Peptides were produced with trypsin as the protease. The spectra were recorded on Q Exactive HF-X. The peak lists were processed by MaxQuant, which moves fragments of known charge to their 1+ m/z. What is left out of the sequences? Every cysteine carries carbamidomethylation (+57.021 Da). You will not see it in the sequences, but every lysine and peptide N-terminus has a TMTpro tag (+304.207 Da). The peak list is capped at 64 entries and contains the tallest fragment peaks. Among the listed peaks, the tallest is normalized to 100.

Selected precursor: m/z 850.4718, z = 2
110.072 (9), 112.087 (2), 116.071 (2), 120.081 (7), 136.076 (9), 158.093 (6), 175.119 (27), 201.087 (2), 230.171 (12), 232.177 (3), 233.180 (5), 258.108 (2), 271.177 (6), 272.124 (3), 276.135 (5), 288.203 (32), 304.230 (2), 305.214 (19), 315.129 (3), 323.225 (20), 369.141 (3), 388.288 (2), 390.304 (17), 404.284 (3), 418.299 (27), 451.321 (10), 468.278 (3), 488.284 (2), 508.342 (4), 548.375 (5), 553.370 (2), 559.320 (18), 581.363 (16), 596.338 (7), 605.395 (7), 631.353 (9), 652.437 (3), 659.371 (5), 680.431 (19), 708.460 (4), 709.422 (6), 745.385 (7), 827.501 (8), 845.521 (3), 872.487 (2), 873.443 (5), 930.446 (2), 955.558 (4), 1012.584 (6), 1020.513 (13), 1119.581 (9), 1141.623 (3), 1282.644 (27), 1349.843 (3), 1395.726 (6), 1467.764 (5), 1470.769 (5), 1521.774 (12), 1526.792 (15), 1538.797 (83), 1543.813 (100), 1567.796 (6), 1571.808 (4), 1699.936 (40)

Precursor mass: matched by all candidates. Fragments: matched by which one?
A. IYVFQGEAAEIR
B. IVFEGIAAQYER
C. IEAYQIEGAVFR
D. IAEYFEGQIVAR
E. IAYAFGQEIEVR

A. Matched b and y ions per candidate: 16 for A, 3 for B, 3 for C, 3 for D and 3 for E.

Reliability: 0.99
Fragment ions:
| m/z | ion |
|---|---|
| 112.087 | imm. R-NH3 |
| 120.081 | imm. F |
| 136.076 | imm. Y |
| 158.093 | y1-NH3+ |
| 175.119 | y1+ |
| 258.108 | internal GEA |
| 271.177 | y2-NH3+ |
| 272.124 | internal EAA |
| 288.203 | y2+ |
| 305.214 | tag ion |
| 315.129 | internal QGE |
| 390.304 | a1+ |
| 418.299 | b1+ |
| 488.284 | y4+ |
| 553.370 | a2+ |
| 559.320 | y5+ |
| 581.363 | b2+ |
| 652.437 | a3+ |
| 680.431 | b3+ |
| 745.385 | y7+ |
| 827.501 | b4+ |
| 873.443 | y8+ |
| 955.558 | b5+ |
| 1012.584 | b6+ |
| 1020.513 | y9+ |
| 1119.581 | y10+ |
| 1141.623 | b7+ |
| 1282.644 | y11+ |
| 1699.936 | precursor+ |